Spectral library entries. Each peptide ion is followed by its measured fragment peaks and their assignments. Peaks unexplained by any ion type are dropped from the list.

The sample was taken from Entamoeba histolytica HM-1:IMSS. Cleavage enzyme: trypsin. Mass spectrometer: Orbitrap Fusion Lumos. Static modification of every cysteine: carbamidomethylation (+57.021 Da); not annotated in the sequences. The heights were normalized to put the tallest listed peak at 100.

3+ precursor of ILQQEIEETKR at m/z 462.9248
```
m/z 175.12 (I 80) <y1>,
m/z 199.18 (I 93) <a2>,
m/z 227.17 (I 20) <b2>,
m/z 322.67 (I 17) <y5-H2O++>,
m/z 404.26 (I 21) <y3>,
m/z 443.74 (I 17) <y7-H2O++>,
m/z 507.76 (I 27) <y8-H2O++>,
m/z 508.26 (I 39) <y8-NH3++>,
m/z 533.30 (I 48) <y4>,
m/z 571.79 (I 98) <y9-H2O++>,
m/z 572.29 (I 100) <y9-NH3++>,
m/z 662.35 (I 91) <y5>,
m/z 775.43 (I 51) <y6>,
m/z 904.47 (I 49) <y7>,
m/z 1032.53 (I 44) <y8>
```
Probability correct: 99%

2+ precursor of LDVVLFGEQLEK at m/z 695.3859
```
m/z 147.11 (I 29) <y1>,
m/z 201.12 (I 100) <a2>,
m/z 229.12 (I 70) <b2>,
m/z 258.14 (I 14) <y2-H2O>,
m/z 276.16 (I 13) <y2>,
m/z 314.17 (I 16) <int DVV>,
m/z 315.13 (I 12) <int GEQ>,
m/z 328.19 (I 72) <b3>,
m/z 389.24 (I 15) <y3>,
m/z 427.26 (I 21) <b4>,
m/z 703.36 (I 49) <y6>,
m/z 850.43 (I 69) <y7>,
m/z 963.51 (I 63) <y8>,
m/z 1062.59 (I 28) <y9>
```
Probability correct: 99%

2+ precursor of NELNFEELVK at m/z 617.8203
```
m/z 129.10 (I 39) <y1-H2O>,
m/z 130.09 (I 30) <y1-NH3>,
m/z 147.11 (I 52) <y1>,
m/z 216.10 (I 100) <a2>,
m/z 226.08 (I 41) <b2-H2O>,
m/z 244.09 (I 99) <b2>,
m/z 246.18 (I 19) <y2>,
m/z 339.17 (I 10) <b3-H2O>,
m/z 340.15 (I 8) <b3-NH3>,
m/z 357.18 (I 31) <b3>,
m/z 359.27 (I 17) <y3>,
m/z 372.18 (I 11) <int EEL>,
m/z 391.16 (I 9) <int NFE>,
m/z 406.16 (I 15) <int FEE>,
m/z 488.31 (I 21) <y4>,
m/z 519.24 (I 9) <int FEEL>,
m/z 520.20 (I 21) <int NFEE>,
m/z 764.42 (I 39) <y6>,
m/z 861.44 (I 14) <y7-NH3>,
m/z 878.46 (I 77) <y7>,
m/z 991.55 (I 64) <y8>
```
Probability correct: 99%

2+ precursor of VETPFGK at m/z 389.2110
```
m/z 84.04 (I 34) <imm(E-H2O)>,
m/z 84.08 (I 100) <imm(K-NH3)>,
m/z 101.11 (I 10) <imm(K)>,
m/z 102.05 (I 37) <imm(E)>,
m/z 120.08 (I 98) <imm(F)>,
m/z 129.10 (I 58) <y1-H2O>,
m/z 130.09 (I 24) <y1-NH3>,
m/z 147.11 (I 38) <y1>,
m/z 201.12 (I 66) <a2>,
m/z 204.13 (I 22) <y2>,
m/z 229.12 (I 35) <b2>,
m/z 351.20 (I 19) <y3>,
m/z 448.26 (I 48) <y4>,
m/z 531.29 (I 18) <y5-H2O>,
m/z 549.30 (I 39) <y5>,
m/z 660.33 (I 19) <y6-H2O>,
m/z 678.34 (I 17) <y6>
```
Probability correct: 99%

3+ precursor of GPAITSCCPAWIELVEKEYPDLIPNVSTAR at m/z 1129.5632
```
m/z 243.13 (I 4) <int IE>,
m/z 311.21 (I 50) <a4>,
m/z 339.20 (I 16) <b4>,
m/z 355.18 (I 5) <int PAW>,
m/z 412.25 (I 9) <a5>,
m/z 422.24 (I 4) <b5-H2O>,
m/z 434.24 (I 5) <y4>,
m/z 440.25 (I 11) <b5>,
m/z 597.30 (I 7) <int PAWIE>,
m/z 710.39 (I 6) <int PAWIEL>,
m/z 744.40 (I 75) <y7>,
m/z 801.93 (I 5) <y14++>,
m/z 847.35 (I 6) <b8>,
m/z 857.49 (I 11) <y8>,
m/z 866.45 (I 5) <y15++>,
m/z 970.57 (I 25) <y9>,
m/z 1015.43 (I 6) <b10>,
m/z 1085.59 (I 7) <y10>,
m/z 1182.65 (I 100) <y11>,
m/z 1201.51 (I 6) <b11>,
m/z 1270.68 (I 20) <y22++>,
m/z 1345.71 (I 40) <y12>,
m/z 1350.69 (I 12) <y23++>,
m/z 1430.70 (I 10) <y24++>,
m/z 1443.65 (I 4) <b13>,
m/z 1456.74 (I 5) <y13-H2O>,
m/z 1474.22 (I 19) <y25++>,
m/z 1474.74 (I 64) <y25++ isotope>,
m/z 1524.74 (I 35) <y26++>,
m/z 1581.29 (I 6) <y27++>,
m/z 1602.86 (I 16) <y14>,
m/z 1731.89 (I 22) <y15>,
m/z 1830.96 (I 13) <y16>,
m/z 1944.04 (I 8) <y17>,
m/z 2073.09 (I 12) <y18>,
m/z 2186.19 (I 6) <y19>
```
Probability correct: 99%